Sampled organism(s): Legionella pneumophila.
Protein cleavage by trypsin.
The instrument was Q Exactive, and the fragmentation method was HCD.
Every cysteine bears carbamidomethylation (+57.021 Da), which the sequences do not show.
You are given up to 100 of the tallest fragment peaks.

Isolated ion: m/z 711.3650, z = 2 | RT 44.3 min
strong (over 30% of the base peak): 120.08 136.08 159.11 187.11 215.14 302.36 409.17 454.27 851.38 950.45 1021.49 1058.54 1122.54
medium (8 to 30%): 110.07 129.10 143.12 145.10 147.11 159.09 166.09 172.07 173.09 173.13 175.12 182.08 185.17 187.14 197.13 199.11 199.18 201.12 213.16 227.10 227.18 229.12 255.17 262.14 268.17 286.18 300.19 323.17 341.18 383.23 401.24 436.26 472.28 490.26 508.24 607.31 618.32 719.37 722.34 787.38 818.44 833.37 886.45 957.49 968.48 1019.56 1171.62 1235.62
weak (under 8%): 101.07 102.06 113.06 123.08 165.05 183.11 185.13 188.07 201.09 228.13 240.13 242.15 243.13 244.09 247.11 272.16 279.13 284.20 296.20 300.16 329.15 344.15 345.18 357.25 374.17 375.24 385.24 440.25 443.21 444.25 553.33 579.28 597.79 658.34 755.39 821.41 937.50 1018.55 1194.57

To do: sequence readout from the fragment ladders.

From precursor m/z 711.3650 and charge 2+, the neutral mass comes to 1420.715 Da.

y ladder as read from the C-terminus, with water plus a proton (19.018) as the base:
y1 147.11: +128.09 = K
y2 262.14: +115.03 = D
y3 409.17: +147.03 = M(+15.99)
y4 508.24: +99.07 = V
y5 607.31: +99.07 = V
y6 722.34: +115.03 = D
y7 851.38: +129.04 = E
y8 950.45: +99.07 = V
y9 1021.49: +71.04 = A
y10 1122.54: +101.05 = T
y11 1235.62: +113.08 = L/I
Remaining mass between the last y ion and MH+: 186.10 = a gap that may be S + V (this step gives no order)

Starting from a proton (1.007), the b series reads from the N-terminus:
b2 187.11: +186.10 = a gap that may be S + V (this step gives no order)
b3 300.19: +113.08 = L/I
b4 401.24: +101.05 = T
b5 472.28: +71.04 = A

Combined: [186.10]LTAVEDVVM(+15.99)DK. These steps give only the mass of each gap. L = Leu or Ile.

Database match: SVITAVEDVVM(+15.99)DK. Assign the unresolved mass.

SV weighs 186.100, for the gap of 186.10.
Peptide mass: 1420.712 Da (calculated).

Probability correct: 0.99
Annotated peaks: 187.11 -> b2, 159.11 -> a2, 950.45 -> y8, 1122.54 -> y10, 851.38 -> y7, 1021.49 -> y9, 215.14 -> internal IT, 409.17 -> y3, 454.27 -> b5-H2O, 1058.54 -> y10-CH4SO, 508.24 -> y4, 722.34 -> y6, 187.14 -> internal IT-CO, 383.23 -> b4-H2O, 300.19 -> b3, 886.45 -> y8-CH4SO, 957.49 -> y9-CH4SO, 1235.62 -> y11, 268.17 -> internal ITA-H2O, 129.10 -> y1-H2O, 401.24 -> b4, 787.38 -> y7-CH4SO, 197.13 -> internal IT-H2O, 607.31 -> y5, 185.17 -> internal VI-CO, 472.28 -> b5, 262.14 -> y2, 147.11 -> y1, 173.09 -> internal TA, 286.18 -> internal ITA, 145.10 -> internal TA-CO, 1171.62 -> y11-CH4SO, 833.37 -> y7-H2O, 213.16 -> internal VI, 344.15 -> internal VED, 658.34 -> y6-CH4SO, 444.25 -> y4-CH4SO, 102.06 -> Imm-E, 300.16 -> internal AVE, 247.11 -> internal VM(+15.99), 272.16 -> internal TAV, 385.24 -> internal VITA, 443.21 -> internal VEDV, 553.33 -> b6-H2O, 345.18 -> y3-CH4SO
Probable co-eluting peptide: DLPEFIEVDMSK, 2+, precursor 711.84. Ions: 229.12 -> b2, 579.28 -> y5, 821.41 -> y7, 968.48 -> y8, 1194.57 -> y10